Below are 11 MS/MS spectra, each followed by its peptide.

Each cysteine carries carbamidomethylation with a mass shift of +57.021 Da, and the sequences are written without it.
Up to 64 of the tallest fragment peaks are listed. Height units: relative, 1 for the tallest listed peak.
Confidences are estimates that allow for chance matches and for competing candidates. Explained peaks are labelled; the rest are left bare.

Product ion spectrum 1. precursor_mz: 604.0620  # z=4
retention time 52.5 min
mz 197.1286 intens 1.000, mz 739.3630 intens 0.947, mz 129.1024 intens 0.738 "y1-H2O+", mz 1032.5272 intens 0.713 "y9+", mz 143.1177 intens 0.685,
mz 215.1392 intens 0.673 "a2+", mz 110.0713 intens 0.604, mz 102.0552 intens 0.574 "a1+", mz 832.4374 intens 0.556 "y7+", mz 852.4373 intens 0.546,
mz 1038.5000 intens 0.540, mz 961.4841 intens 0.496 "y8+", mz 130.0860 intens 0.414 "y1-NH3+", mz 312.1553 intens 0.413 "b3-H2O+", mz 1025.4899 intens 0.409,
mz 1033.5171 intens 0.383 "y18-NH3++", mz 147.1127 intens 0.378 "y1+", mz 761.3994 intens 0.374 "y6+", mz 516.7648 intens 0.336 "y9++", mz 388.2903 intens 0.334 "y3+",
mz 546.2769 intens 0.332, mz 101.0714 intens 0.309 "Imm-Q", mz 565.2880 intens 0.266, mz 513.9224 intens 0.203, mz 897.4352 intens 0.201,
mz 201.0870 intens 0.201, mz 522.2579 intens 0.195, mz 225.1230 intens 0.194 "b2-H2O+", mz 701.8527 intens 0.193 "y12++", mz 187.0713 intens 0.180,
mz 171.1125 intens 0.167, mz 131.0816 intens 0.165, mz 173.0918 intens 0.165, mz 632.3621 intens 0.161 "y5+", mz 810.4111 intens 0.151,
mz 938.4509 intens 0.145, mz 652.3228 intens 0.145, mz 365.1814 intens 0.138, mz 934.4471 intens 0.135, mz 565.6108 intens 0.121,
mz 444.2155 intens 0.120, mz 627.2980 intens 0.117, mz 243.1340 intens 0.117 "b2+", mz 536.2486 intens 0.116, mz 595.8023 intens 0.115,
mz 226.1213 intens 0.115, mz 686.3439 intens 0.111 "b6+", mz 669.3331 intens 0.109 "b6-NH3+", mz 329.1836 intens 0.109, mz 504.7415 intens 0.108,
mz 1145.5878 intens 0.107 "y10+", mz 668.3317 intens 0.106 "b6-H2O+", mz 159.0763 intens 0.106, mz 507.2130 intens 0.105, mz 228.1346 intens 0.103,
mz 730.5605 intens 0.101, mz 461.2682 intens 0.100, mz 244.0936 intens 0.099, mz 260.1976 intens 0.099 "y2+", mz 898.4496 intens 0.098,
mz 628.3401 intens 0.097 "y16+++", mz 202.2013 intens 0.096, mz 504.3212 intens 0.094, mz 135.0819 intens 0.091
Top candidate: ELSAERPLNEQIAEAEEDKIK with an M+1 precursor
Assignment confidence: probable, 90%
Elemental formula: C102H170N28O39
Explained intensity: 46%
Source protein: Secretogranin-3 (SCG3, Q8WXD2)
Measured neutral mass: 2412.219 Da (M+1 peak)

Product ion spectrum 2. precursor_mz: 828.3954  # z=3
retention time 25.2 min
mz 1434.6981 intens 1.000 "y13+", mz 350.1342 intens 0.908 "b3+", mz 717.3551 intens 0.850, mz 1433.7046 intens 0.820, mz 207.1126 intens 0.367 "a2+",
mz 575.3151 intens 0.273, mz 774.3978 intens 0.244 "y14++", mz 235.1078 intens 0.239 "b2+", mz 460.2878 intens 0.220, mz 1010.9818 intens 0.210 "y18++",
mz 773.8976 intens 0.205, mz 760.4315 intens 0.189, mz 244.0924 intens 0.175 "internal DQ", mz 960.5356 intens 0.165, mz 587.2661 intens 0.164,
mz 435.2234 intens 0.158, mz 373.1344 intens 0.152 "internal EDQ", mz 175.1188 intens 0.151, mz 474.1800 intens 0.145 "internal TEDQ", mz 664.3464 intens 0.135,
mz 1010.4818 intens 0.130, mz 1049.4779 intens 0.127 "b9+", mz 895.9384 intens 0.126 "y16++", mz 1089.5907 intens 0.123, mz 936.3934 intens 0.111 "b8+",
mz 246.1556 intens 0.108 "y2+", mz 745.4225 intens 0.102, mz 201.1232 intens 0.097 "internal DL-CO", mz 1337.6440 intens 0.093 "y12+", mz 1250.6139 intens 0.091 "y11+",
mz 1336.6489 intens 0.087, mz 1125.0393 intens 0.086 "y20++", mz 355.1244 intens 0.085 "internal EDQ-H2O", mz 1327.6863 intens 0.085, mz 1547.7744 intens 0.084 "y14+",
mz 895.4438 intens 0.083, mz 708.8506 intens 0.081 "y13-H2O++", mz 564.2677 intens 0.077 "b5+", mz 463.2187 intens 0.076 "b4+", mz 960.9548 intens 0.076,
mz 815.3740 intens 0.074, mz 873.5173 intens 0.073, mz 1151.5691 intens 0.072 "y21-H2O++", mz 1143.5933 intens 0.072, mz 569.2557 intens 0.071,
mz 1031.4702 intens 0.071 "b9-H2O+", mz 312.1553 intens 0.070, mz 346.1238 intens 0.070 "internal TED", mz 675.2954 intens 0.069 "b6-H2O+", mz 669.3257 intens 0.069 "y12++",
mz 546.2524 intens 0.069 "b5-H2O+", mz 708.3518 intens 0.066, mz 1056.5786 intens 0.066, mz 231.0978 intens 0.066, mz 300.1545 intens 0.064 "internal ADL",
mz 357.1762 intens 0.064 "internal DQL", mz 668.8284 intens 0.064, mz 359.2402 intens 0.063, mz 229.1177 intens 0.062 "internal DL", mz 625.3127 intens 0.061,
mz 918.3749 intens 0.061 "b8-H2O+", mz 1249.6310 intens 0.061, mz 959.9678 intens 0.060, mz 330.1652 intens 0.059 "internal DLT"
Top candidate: YADLTEDQLPSYESPKDTIARA
Assignment confidence: probable, 90%
Elemental formula: C108H167N27O40
Explained intensity: 53%
Source protein: Probable phosphoglycerate mutase 4 (PGAM4, Q8N0Y7)
Measured neutral mass: 2482.164 Da

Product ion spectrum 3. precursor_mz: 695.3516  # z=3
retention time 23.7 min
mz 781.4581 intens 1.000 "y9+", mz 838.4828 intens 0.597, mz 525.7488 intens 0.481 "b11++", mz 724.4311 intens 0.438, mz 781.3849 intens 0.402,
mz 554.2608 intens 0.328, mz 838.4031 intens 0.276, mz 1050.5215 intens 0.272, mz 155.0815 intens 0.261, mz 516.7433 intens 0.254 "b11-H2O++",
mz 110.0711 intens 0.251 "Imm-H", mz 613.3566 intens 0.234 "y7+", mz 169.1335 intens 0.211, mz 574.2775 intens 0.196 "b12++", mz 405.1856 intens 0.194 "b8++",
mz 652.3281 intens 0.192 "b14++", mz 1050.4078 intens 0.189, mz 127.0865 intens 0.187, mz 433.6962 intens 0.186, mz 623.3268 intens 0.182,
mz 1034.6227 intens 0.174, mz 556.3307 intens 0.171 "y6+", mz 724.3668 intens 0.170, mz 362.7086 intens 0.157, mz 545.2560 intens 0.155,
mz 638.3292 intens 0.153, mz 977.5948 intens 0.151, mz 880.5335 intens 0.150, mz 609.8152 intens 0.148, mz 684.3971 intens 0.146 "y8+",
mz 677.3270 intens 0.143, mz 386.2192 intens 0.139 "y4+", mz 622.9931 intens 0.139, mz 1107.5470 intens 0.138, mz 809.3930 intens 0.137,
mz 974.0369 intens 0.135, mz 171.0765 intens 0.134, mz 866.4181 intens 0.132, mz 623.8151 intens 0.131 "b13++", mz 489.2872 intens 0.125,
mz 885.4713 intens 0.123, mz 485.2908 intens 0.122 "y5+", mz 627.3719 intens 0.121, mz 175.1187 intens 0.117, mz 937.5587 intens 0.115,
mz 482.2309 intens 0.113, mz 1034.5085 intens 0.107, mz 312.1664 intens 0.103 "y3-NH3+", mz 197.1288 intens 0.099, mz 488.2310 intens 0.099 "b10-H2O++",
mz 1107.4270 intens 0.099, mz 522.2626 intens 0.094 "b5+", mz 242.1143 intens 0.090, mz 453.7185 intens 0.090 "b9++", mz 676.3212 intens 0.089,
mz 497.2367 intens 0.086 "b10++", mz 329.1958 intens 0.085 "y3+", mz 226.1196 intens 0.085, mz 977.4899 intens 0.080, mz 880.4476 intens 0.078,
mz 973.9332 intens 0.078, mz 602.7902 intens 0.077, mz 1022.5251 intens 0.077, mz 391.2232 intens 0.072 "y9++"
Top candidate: HGNRGETGPSGPVGPAGAVGPRG
Assignment confidence: probable, 90%
Elemental formula: C86H138N32O29
Explained intensity: 36%
Source protein: Collagen alpha-2(I) chain (COL1A2, P08123)
Measured neutral mass: 2083.033 Da

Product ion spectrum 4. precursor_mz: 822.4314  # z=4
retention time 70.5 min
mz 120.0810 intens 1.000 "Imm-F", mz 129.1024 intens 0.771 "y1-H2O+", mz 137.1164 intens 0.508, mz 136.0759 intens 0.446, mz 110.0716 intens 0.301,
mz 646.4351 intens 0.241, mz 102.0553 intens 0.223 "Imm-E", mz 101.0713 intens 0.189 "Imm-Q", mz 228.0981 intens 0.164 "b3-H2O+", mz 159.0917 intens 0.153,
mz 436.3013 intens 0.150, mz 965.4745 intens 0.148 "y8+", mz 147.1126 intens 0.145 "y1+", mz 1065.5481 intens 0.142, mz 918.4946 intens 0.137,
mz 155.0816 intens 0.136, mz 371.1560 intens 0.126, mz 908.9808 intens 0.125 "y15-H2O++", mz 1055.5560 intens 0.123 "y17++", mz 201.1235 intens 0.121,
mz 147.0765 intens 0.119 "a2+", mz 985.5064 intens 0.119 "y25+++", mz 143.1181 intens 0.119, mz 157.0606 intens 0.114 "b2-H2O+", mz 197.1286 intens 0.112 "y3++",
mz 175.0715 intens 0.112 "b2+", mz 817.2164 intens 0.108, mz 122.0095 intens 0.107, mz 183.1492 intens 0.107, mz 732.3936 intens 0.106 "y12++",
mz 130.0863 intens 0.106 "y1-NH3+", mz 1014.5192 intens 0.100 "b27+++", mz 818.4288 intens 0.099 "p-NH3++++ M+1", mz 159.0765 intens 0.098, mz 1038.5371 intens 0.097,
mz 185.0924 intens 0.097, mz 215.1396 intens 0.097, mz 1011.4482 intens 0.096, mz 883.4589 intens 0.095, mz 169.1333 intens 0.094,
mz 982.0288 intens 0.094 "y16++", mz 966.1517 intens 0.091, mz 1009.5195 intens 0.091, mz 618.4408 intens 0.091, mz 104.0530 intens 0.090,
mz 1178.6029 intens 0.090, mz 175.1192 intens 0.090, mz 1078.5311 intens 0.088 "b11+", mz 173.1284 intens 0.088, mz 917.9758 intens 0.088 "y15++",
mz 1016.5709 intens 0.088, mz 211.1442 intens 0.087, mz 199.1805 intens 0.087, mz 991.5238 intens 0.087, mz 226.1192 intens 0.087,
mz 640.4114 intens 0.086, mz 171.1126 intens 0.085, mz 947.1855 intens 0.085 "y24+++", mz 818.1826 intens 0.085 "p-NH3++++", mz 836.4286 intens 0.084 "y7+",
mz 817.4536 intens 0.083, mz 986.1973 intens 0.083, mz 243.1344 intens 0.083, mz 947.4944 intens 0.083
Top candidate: SSASDGFKANLVFKEIEKKLEEEGEQFVK
Assignment confidence: probable, 90%
Elemental formula: C147H232N36O49
Explained intensity: 46%
Source protein: Sterol carrier protein 2 (SCP2, P22307)
Measured neutral mass: 3285.696 Da

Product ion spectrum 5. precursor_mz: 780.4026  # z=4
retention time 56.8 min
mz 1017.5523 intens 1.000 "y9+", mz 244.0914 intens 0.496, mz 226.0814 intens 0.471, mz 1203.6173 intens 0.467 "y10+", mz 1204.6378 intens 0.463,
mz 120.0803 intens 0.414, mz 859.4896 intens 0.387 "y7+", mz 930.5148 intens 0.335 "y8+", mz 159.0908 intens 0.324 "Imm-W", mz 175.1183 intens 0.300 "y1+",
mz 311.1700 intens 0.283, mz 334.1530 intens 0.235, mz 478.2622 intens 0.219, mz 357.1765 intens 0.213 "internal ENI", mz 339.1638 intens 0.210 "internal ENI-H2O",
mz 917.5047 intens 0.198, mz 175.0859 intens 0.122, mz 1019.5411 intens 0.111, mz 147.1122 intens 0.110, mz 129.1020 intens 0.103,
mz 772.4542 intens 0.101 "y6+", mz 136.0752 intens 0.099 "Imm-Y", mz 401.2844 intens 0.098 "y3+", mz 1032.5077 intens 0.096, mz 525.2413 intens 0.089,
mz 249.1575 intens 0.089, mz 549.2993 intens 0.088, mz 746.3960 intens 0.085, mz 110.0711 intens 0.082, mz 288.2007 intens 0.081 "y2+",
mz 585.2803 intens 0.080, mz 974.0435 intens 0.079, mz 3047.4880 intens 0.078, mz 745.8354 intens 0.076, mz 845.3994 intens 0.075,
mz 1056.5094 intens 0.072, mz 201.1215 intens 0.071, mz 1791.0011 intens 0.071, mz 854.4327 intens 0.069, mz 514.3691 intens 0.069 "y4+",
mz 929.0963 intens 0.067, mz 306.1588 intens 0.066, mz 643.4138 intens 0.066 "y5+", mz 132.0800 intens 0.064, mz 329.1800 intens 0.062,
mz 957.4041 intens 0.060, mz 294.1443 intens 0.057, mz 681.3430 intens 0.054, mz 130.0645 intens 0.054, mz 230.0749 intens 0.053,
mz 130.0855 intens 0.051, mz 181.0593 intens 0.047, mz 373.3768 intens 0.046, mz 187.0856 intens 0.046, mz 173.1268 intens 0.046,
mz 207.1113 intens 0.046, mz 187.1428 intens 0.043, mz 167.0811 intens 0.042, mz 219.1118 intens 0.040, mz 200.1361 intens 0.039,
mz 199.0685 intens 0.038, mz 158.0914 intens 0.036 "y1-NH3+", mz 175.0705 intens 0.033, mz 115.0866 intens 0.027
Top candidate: [+42.0106]-EDIIEEVTVGYIRENIWSASEELLLR
Assignment confidence: probable, 90%
Elemental formula: C139H220N34O47
Explained intensity: 41%
Source protein: Ras GTPase-activating-like protein IQGAP2 (IQGAP2, Q13576)
Measured neutral mass: 3117.581 Da

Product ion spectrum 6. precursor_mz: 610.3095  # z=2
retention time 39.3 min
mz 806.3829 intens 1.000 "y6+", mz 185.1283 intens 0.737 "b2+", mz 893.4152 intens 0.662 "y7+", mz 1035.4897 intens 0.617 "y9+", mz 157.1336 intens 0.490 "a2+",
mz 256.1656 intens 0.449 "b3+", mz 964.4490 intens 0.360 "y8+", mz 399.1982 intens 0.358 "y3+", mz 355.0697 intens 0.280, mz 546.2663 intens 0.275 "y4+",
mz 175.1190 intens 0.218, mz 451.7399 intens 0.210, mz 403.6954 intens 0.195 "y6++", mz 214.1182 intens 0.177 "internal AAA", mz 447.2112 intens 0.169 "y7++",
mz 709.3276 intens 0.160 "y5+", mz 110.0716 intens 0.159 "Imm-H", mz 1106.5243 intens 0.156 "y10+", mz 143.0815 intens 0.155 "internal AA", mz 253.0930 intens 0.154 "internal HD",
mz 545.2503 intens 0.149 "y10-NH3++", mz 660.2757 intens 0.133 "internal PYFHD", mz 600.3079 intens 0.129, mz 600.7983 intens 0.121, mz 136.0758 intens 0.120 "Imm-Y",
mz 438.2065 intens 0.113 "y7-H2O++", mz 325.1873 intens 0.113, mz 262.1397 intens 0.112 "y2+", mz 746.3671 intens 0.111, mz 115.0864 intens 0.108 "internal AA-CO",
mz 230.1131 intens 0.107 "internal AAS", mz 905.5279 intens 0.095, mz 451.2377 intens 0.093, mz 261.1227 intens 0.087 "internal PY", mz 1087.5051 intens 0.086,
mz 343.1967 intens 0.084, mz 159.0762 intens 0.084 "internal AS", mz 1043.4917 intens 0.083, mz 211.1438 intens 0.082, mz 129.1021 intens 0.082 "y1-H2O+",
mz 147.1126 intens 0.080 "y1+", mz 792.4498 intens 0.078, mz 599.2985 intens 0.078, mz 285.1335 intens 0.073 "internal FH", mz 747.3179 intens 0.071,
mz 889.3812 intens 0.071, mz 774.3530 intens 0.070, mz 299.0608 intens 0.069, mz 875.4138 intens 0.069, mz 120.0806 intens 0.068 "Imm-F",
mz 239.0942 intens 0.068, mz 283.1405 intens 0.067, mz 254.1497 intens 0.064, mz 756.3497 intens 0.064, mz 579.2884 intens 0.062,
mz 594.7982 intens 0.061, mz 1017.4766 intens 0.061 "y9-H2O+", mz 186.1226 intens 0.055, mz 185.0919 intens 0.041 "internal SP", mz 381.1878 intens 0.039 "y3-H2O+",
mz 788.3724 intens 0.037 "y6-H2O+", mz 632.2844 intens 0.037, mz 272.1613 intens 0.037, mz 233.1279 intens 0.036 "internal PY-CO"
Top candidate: LAAASPYFHDK
Assignment confidence: secure, 99%
Elemental formula: C57H82N14O16
Explained intensity: 74%
Source protein: Zinc finger and BTB domain-containing protein 9 (ZBTB9, Q96C00)
Measured neutral mass: 1218.604 Da

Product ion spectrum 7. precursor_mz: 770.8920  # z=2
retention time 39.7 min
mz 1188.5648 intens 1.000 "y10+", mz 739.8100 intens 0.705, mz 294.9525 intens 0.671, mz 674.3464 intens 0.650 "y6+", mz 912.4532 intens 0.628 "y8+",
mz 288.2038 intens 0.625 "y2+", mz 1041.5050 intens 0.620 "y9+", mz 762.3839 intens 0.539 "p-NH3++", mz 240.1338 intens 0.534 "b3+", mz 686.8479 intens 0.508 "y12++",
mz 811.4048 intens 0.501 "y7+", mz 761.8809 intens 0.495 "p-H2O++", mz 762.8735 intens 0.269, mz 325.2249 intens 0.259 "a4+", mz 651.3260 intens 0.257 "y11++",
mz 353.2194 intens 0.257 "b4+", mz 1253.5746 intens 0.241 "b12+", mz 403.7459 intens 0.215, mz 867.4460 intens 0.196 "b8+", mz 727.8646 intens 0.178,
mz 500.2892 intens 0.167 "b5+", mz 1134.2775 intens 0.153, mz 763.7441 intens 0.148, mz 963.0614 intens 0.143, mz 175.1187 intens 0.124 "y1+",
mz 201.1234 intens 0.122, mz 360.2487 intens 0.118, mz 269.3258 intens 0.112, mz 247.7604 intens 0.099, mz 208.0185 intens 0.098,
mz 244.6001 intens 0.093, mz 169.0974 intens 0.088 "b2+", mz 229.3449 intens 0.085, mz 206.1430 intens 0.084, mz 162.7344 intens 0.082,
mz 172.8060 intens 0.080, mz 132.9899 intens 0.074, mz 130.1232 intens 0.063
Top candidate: PAALFETHGAEEIR
Assignment confidence: secure, 99%
Elemental formula: C68H105N19O22
Explained intensity: 68%
Source protein: Conserved oligomeric Golgi complex subunit 1 (COG1, Q8WTW3)
Measured neutral mass: 1539.769 Da

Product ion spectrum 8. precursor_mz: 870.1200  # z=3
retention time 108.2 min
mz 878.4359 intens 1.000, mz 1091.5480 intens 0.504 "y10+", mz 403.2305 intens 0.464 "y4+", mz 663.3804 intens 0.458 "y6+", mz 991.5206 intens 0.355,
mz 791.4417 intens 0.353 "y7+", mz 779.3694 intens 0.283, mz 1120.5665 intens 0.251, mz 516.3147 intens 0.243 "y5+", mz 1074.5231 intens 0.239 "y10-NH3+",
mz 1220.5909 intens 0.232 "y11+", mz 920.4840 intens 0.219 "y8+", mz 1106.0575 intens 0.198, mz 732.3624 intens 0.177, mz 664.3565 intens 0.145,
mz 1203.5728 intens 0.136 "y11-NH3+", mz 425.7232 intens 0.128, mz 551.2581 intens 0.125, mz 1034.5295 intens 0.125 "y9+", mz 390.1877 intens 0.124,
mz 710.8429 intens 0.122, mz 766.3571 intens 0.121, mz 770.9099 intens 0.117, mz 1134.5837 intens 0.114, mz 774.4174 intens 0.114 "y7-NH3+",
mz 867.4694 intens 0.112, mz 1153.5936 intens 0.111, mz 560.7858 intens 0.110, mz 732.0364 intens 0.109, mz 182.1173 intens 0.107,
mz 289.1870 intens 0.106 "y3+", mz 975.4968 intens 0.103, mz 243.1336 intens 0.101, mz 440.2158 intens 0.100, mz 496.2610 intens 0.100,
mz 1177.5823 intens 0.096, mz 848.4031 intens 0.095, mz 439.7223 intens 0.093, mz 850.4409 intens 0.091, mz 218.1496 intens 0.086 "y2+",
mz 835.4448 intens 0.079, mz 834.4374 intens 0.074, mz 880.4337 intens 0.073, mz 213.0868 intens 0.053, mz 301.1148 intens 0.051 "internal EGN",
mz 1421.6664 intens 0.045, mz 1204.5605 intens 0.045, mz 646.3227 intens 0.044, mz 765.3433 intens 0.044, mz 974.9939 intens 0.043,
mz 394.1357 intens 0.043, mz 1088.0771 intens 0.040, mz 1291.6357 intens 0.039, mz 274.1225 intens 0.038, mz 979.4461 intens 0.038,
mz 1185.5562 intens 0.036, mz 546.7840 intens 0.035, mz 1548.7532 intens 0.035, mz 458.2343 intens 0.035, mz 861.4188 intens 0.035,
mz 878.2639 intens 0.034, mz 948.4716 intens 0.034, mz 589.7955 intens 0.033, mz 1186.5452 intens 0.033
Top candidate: QVRLGEHNIEVLEGNEQFINAAK
Assignment confidence: probable, 90%
Elemental formula: C113H182N34O37
Explained intensity: 37%
Measured neutral mass: 2607.338 Da

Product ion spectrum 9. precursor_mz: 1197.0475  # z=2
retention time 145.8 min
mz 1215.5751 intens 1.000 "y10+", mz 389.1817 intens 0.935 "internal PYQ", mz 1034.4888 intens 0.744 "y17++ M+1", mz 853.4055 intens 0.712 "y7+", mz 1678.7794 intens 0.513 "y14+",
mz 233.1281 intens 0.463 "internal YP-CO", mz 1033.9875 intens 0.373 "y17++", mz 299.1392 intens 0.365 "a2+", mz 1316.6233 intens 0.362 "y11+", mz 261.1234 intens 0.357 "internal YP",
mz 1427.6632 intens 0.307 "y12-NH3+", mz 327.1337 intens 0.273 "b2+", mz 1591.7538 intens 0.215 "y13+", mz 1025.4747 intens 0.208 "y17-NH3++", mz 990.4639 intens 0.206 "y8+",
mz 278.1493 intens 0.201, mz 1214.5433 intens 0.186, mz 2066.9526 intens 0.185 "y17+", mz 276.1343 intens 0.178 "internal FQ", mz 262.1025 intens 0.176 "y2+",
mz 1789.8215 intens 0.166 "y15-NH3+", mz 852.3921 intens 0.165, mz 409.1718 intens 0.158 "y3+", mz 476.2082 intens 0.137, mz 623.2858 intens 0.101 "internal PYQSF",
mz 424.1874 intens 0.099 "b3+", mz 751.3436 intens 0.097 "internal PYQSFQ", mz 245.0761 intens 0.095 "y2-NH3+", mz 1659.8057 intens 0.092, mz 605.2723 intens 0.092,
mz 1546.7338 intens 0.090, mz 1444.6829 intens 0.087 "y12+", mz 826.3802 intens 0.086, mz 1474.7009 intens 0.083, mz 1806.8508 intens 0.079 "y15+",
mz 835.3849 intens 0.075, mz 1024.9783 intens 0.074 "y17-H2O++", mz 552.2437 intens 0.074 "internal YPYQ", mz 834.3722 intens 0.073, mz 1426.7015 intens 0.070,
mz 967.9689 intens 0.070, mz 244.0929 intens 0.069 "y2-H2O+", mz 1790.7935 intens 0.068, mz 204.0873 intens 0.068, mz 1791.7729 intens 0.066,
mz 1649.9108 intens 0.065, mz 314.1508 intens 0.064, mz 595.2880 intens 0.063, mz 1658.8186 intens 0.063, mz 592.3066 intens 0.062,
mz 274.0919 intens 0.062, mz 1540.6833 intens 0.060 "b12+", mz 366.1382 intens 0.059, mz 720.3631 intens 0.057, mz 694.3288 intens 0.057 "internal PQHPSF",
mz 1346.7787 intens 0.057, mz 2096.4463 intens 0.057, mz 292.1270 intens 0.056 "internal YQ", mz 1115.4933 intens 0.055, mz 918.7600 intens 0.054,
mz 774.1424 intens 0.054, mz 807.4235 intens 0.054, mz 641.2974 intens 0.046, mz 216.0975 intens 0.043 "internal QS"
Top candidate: YYPYQSFQTPQHPSFLFQD
Assignment confidence: secure, 99%
Elemental formula: C115H149N25O32
Explained intensity: 78%
Source protein: Galectin-3-binding protein (LGALS3BP, Q08380)
Measured neutral mass: 2392.080 Da

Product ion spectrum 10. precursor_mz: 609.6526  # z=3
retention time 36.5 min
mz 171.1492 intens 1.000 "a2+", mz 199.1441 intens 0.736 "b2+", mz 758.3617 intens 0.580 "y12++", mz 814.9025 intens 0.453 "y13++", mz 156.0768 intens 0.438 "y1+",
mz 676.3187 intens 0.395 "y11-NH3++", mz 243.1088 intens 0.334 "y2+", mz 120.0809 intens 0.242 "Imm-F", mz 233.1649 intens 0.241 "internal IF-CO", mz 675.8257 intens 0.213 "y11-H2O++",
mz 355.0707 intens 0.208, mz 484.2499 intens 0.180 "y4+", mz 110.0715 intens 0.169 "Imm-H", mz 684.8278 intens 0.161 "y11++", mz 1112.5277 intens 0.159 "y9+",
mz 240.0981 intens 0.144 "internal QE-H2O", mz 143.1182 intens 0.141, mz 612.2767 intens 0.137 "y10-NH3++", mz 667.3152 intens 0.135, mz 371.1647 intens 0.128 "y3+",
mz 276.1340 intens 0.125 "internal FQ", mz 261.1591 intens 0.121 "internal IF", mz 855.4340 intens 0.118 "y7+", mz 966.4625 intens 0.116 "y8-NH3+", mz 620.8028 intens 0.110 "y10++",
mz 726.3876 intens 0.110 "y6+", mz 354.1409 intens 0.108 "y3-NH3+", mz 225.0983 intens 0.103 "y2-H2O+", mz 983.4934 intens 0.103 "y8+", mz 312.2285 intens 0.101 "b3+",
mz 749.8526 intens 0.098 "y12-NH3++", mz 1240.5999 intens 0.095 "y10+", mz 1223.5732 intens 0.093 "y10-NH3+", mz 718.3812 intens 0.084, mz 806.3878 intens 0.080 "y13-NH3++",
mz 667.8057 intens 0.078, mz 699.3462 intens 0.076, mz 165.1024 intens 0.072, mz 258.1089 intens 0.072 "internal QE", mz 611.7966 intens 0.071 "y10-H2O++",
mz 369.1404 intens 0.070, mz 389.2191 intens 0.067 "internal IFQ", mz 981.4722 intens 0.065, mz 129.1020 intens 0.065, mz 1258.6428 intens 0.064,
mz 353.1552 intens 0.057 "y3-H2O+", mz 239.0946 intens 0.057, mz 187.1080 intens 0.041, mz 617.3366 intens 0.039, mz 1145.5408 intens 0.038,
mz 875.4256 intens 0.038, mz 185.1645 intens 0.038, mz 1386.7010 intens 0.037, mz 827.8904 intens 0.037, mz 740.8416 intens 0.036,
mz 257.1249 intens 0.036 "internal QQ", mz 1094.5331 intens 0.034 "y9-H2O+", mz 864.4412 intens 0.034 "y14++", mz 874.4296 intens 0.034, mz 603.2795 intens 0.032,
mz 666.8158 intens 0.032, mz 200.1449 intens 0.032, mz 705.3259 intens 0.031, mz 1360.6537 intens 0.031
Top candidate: VVIFQQEQENKIQSH
Assignment confidence: secure, 99%
Elemental formula: C80H127N23O26
Explained intensity: 82%
Source protein: Serine/threonine-protein phosphatase 2A 55 kDa regulatory subunit B alpha isoform (PPP2R2A, P63151)
Measured neutral mass: 1825.936 Da

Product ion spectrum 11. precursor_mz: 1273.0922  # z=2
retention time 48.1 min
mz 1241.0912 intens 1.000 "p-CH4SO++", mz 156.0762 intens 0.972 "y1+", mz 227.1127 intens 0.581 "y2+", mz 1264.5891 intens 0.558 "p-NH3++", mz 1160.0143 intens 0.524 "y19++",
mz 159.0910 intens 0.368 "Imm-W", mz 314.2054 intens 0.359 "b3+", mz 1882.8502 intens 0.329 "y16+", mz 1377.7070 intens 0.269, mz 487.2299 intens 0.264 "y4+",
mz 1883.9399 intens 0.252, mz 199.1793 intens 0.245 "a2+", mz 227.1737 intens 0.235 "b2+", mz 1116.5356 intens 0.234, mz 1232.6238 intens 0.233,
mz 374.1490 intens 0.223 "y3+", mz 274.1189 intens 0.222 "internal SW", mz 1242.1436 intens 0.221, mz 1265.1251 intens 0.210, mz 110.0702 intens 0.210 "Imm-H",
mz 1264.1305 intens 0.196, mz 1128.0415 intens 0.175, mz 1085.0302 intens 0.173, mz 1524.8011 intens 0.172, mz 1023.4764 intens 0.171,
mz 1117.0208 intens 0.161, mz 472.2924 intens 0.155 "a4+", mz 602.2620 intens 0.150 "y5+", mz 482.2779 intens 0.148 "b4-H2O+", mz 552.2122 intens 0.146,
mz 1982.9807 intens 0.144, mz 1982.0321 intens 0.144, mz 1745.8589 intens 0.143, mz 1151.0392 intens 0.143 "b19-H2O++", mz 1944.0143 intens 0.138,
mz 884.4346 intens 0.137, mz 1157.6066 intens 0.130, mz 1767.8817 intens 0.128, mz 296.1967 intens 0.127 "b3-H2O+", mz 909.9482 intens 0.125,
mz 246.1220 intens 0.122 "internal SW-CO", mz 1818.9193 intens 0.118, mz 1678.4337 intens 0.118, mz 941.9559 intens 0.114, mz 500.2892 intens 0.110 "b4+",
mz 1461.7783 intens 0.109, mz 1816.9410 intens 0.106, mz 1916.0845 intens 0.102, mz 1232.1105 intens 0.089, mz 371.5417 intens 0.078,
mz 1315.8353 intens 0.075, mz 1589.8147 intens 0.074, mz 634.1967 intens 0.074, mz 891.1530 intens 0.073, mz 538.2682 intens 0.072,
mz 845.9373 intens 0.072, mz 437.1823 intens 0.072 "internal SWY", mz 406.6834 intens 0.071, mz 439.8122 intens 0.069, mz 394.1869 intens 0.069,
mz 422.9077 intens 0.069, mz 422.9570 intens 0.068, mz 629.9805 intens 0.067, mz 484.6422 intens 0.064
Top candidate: LISWYDNEFGYSNRVVDLM[+15.9949]AH
Assignment confidence: probable, 90%
Elemental formula: C115H165N29O35S
Explained intensity: 57%
Source protein: Glyceraldehyde-3-phosphate dehydrogenase (GAPDH, P04406)
Measured neutral mass: 2544.170 Da

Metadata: The biological source of the sample is Homo sapiens. Fragmentation = HCD.